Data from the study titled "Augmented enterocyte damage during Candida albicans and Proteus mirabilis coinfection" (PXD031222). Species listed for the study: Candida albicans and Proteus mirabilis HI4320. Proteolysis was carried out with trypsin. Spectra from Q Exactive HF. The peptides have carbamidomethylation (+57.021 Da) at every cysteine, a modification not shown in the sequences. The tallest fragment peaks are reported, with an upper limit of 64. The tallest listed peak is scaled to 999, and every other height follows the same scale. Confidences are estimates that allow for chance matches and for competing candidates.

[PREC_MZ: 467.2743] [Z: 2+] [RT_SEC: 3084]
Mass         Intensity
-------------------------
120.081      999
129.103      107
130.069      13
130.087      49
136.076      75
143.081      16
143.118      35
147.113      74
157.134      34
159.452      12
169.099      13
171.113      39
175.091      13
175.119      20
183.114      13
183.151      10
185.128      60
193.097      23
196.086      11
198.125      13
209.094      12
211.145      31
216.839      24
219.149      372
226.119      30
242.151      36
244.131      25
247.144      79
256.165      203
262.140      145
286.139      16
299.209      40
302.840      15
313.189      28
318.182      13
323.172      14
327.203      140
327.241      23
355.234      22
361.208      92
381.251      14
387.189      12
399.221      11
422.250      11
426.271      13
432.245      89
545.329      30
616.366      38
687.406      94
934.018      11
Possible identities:
#1 FVAAIAVDK	99%
Molecular formula: C44H72N10O12
Share of listed intensity explained: 85%
Bond coverage: 7 of 8
Protein match: Alpha-2-macroglobulin (PMI1851, B4EZT9)
Protein's organism: Proteus mirabilis
Measured neutral mass: 932.534 Da
Fragment matches:
| m/z | ion |
|---|---|
| 120.081 | F immonium |
| 129.103 | y1-H2O |
| 130.087 | y1-NH3 |
| 143.081 | internal AA |
| 143.118 | internal VA-CO |
| 147.113 | y1 |
| 157.134 | internal AI-CO |
| 171.113 | internal VA |
| 185.128 | internal AI |
| 219.149 | a2 |
| 242.151 | internal VAA |
| 244.131 | y2-H2O |
| 247.144 | b2 |
| 256.165 | internal AAI |
| 262.140 | y2 |
| 286.139 | internal AVD |
| 318.182 | b3 |
| 327.203 | internal AAIA |
| 355.234 | internal VAAI |
| 361.208 | y3 |
| 399.221 | internal IAVD |
| 432.245 | y4 |
| 545.329 | y5 |
| 616.366 | y6 |
| 687.406 | y7 |